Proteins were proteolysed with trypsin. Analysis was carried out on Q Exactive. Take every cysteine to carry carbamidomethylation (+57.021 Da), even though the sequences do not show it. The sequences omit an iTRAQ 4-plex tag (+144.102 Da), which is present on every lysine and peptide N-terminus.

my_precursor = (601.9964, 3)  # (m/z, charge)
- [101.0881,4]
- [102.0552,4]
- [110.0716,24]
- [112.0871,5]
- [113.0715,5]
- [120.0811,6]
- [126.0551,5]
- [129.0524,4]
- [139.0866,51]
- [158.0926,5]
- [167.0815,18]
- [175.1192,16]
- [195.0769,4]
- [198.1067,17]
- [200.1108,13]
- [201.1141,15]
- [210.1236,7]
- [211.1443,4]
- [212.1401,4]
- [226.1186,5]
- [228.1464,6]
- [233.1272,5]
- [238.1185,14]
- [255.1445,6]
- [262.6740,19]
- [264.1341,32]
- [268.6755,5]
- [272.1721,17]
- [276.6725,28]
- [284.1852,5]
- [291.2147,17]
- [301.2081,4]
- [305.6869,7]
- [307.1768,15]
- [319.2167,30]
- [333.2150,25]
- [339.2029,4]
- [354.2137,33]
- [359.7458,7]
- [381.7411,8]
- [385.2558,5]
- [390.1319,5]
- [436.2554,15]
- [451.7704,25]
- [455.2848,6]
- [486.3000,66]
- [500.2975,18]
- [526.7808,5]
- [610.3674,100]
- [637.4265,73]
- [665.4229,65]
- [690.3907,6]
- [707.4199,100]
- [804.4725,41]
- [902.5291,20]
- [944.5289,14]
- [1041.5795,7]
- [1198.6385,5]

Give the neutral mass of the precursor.
1802.967 Da, calculated as (m/z − 1.00728) × 3.

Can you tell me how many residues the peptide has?
A total of 15 residues.

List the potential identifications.
RPGPLPAS(+79.97)PPPQLPR
Conf.: near certain

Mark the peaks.
112.0871 -> R-NH3 immonium, 158.0926 -> y1-NH3+, 175.1192 -> y1+, 211.1443 -> internal PL, 226.1186 -> internal PQ, 228.1464 -> b3++, 255.1445 -> y2-NH3+, 272.1721 -> y2+, 276.6725 -> b4++, 301.2081 -> b1+, 305.6869 -> y5++, 333.2150 -> b5++, 339.2029 -> internal PQL, 354.2137 -> y6++, 381.7411 -> b6++, 385.2558 -> y3+, 436.2554 -> internal PPQL, 451.7704 -> b8-H3PO4++, 455.2848 -> b3+, 500.2975 -> b9-H3PO4++, 610.3674 -> y5+, 637.4265 -> a5+, 665.4229 -> b5+, 690.3907 -> y6-NH3+, 707.4199 -> y6+, 804.4725 -> y7+, 902.5291 -> b8-H3PO4+, 944.5289 -> y9-H3PO4+, 1041.5795 -> y10-H3PO4+